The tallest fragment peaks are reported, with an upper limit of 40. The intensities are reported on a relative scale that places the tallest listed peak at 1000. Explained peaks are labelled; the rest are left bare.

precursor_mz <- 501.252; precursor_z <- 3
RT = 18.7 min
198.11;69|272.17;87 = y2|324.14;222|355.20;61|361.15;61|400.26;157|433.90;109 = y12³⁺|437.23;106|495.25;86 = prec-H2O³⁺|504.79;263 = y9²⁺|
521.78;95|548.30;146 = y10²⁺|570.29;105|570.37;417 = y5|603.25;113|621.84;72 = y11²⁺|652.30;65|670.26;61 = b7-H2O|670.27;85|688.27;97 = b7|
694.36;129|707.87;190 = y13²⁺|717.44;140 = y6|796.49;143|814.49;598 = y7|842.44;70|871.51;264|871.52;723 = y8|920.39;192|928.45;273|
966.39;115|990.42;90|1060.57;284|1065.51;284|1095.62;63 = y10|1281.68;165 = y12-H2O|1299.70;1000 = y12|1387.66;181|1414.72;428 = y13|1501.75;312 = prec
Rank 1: SDGFSHGPFGLKPR
Conf.: 0.99
Elemental formula: C68H100N20O19
Explained intensity: 61%
Bond coverage: 10 of 13
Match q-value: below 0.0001
Protein match: Leucine-rich repeat and calponin homology domain-containing protein 2 (Lrch2, Q3UMG5)
Protein's organism: Mus musculus
Precursor neutral mass: 1500.734 Da
Order not shown by the fragments: G10-K12, P13-R14

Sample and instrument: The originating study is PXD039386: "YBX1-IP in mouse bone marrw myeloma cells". The material is from Mus musculus. Recorded for this sample: material: bone marrow myeloma cells; treatment: immunoprecipitation with anti-YBX1 antibody; extract: YBX1 immunoprecipitate, in-gel trypsin digest. Proteolysis was carried out with trypsin. Instrument and fragmentation method: Q Exactive HF, CID.